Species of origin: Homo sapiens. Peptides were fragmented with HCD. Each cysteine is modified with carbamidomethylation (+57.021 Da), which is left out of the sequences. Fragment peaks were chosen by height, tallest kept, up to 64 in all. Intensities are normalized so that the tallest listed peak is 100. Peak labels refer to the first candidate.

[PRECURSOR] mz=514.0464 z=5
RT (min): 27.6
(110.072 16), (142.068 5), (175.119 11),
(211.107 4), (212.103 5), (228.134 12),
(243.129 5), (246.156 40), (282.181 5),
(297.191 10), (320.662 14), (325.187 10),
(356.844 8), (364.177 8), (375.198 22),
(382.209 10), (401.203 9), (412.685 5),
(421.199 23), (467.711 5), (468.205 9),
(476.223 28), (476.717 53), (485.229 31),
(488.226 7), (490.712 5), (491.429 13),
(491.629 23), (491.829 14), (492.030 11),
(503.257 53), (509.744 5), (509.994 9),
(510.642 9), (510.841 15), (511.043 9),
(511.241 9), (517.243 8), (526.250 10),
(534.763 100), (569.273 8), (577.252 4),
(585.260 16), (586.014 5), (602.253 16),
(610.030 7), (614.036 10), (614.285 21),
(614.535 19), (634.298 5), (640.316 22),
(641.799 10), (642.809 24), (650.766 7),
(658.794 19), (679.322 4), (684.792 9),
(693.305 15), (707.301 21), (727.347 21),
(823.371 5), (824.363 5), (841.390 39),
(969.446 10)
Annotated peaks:
mz,ion
175.119,y1
246.156,y2
375.198,y3
503.257,y4
640.316,y5
320.662,y5^2
727.347,y6
364.177,y6^2
841.390,y7
421.199,y7^2
969.446,y8
485.229,y8^2
534.763,y9^2
356.844,y9^3
243.129,y4-H2O^2
824.363,y7-NH3
412.685,y7-NH3^2
476.223,y8-H2O^2
476.717,y8-NH3^2
526.250,y9-NH3^2
510.642,precursor-NH3^5
228.134,VQ internal
110.072,immonium H
510.841,precursor-NH3^5+i
511.043,precursor-NH3^5+2i
511.241,precursor-NH3^5+3i
Possible identities:
* (+42.01)-MFELMKQM(+15.99)KLCVQNSHQEAR	less likely
* (+42.01)-MFELM(+15.99)KQMKLCVQNSHQEAR	less likely
* (+42.01)-M(+15.99)FELMKQMKLCVQNSHQEAR	less likely
The fragments leave the site open.
Protein match: Cleavage stimulation factor subunit 2 tau variant (CSTF2T, Q9H0L4)
Measured neutral mass: 2565.196 Da